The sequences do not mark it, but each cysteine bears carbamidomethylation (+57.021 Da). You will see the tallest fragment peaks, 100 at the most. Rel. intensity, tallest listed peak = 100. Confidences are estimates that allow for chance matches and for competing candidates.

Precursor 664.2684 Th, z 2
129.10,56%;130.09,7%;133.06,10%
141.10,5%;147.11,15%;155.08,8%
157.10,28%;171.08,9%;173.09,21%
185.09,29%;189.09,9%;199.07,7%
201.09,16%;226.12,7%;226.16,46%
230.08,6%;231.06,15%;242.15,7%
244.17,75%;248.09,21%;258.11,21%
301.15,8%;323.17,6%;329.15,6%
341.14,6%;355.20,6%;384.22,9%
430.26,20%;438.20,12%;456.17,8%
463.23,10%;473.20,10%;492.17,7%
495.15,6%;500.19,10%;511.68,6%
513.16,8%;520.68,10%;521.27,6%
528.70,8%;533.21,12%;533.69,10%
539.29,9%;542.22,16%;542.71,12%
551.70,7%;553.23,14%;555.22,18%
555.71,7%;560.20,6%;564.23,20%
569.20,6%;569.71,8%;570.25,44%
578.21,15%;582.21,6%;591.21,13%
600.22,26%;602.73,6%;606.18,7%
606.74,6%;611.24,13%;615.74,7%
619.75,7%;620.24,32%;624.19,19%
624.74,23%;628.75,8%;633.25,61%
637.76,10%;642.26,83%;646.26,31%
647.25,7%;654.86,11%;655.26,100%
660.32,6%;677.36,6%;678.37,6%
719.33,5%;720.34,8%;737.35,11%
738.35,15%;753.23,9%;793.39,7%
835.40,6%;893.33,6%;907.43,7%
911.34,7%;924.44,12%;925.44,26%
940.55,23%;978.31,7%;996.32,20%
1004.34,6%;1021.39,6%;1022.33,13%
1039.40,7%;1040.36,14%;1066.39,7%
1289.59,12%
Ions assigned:
129.10 y1-H2O
130.09 y1-NH3
147.11 y1
173.09 a2
201.09 b2
226.16 y2-H2O
244.17 y2
258.11 b3
301.15 a4
329.15 b4
384.22 y4-H2O
456.17 y8-NH3(2+)
564.23 y11(2+)
619.75 y12-H2O(2+)
620.24 y12-NH3(2+)
628.75 y12(2+)
655.26 p-H2O(2+)
660.32 y6
911.34 y8-NH3
Candidate: AEGAATEEEGTPK plus a calcium ion in place of two protons (+37.947 Da), site not determined
How sure: 0.90
From protein: Brain acid soluble protein 1 (BASP1, P80723)
Location: 26-38
Neutral mass: 1326.522 Da

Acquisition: The sample was taken from Homo sapiens. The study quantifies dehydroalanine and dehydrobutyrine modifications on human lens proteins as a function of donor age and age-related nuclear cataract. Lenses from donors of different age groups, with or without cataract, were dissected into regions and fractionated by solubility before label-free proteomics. Experimental condition: material: lens fiber cells; extract: urea-insoluble fraction. Protein cleavage by trypsin. Tandem mass spectra were obtained on Q Exactive by means of HCD fragmentation.